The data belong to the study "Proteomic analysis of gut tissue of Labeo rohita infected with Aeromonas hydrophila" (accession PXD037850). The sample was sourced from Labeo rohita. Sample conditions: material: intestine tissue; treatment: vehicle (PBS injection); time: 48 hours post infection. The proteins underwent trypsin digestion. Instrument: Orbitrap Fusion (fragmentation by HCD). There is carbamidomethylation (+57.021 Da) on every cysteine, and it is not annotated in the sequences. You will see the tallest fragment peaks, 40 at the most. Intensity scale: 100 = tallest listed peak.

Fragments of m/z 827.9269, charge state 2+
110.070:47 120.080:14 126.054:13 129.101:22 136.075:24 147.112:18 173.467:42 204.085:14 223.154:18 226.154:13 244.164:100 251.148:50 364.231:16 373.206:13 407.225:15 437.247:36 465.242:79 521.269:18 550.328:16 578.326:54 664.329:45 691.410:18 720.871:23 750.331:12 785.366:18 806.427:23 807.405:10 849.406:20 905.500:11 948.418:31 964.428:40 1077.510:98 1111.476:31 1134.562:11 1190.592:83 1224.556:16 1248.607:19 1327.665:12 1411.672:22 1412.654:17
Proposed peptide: VDIHLLDVNDNYPK (99%)
Modified residues: none
Chemical formula: C74H115N19O24
Calculated monoisotopic mass: 1653.8362 Da
Matched intensity: 81%
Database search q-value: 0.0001
Fragment assignments:
110.070 47 imm(H)
120.080 14 unknown
126.054 13 unknown
129.101 22 y(1)-H2O
136.075 24 imm(Y)
147.112 18 y(1)
173.467 42 unknown
204.085 14 unknown
223.154 18 int(IH-CO)
226.154 13 y(2)-H2O
244.164 100 y(2)
251.148 50 int(IH)
364.231 16 int(IHL)
373.206 13 unknown
407.225 15 y(3)
437.247 36 a(4)
465.242 79 b(4)
521.269 18 y(4)
550.328 16 a(5)
578.326 54 b(5)
664.329 45 y(11)^2
691.410 18 b(6)
720.871 23 y(12)^2
750.331 12 y(6)
785.366 18 unknown
806.427 23 b(7)
807.405 10 unknown
849.406 20 y(7)
905.500 11 b(8)
948.418 31 unknown
964.428 40 y(8)
1077.510 98 y(9)
1111.476 31 unknown
1134.562 11 b(10)
1190.592 83 y(10)
1224.556 16 unknown
1248.607 19 b(11)
1327.665 12 y(11)
1411.672 22 b(12)
1412.654 17 unknown